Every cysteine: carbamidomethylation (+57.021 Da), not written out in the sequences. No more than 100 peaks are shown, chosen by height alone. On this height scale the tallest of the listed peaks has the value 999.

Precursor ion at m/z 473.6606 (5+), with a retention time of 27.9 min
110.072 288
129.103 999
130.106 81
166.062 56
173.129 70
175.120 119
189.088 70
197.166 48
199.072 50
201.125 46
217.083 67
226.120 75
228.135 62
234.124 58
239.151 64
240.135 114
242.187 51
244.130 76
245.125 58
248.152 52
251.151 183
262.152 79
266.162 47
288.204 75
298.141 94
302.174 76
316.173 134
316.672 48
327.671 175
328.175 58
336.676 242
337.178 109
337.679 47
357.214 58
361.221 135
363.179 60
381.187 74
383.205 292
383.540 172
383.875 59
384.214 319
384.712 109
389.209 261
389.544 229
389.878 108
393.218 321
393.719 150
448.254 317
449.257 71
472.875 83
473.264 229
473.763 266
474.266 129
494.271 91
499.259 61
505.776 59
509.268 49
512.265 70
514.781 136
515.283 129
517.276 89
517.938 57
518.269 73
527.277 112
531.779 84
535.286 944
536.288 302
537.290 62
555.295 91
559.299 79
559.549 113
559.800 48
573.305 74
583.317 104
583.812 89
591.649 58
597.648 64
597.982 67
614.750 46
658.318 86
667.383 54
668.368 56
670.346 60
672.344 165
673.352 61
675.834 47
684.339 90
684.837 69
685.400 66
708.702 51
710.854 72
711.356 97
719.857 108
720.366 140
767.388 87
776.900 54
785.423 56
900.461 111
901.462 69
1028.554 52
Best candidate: IKDTVQKLASDHKDIHSSVSR
Match confidence: 0.98
Molecular formula: C100H170N32O34; Monoisotopic mass: 2363.2557 Da; Precursor mass error: +4.6 ppm; Cleavages seen: 15 of 20; Measured neutral mass: 2363.267 Da; Order taken from the database: I1-K2, T4-K7, S10-D11
Fragment assignments:
110.072	imm. H
173.129	int(TV-CO)
175.120	y1
189.088	int(DT-CO)
199.072	int(DT-H2O)
201.125	int(TV)
217.083	int(DT)
228.135	int(VQ)
242.187	b2
244.130	int(KD)
245.125	y2-NH3
251.151	int(IH)
262.152	y2
266.162	int(HK)
327.671	y6-H2O++
328.175	y6-H2O++ M+1
336.676	y6++
337.178	y6++ M+1
337.679	y6++ M+2
357.214	b3
361.221	y3
381.187	int(DHK)
384.214	y7-H2O++
384.712	y7-H2O++ M+1
389.209	y10+++
389.544	y10+++ M+1
389.878	y10+++ M+2
393.218	y7++
393.719	y7++ M+1
448.254	y4
449.257	y4 M+1
494.271	int(HKDI)
505.776	y9-H2O++
514.781	y9++
515.283	y9++ M+1
517.276	y5-H2O
517.938	y14+++
518.269	y14+++ M+1
535.286	y5
536.288	y5 M+1
537.290	y5 M+2
667.383	b6-H2O
668.368	b6-NH3
672.344	y6
673.352	y6 M+1
675.834	y12-NH3++
684.339	y12++
684.837	y12++ M+1
710.854	y13-H2O++
711.356	y13-H2O++ M+1
719.857	y13++
767.388	y14-H2O++
785.423	y7
900.461	y8
901.462	y8 M+1
1028.554	y9

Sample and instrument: This one is from Homo sapiens. Digestion enzyme: trypsin. Method used for fragmentation: HCD.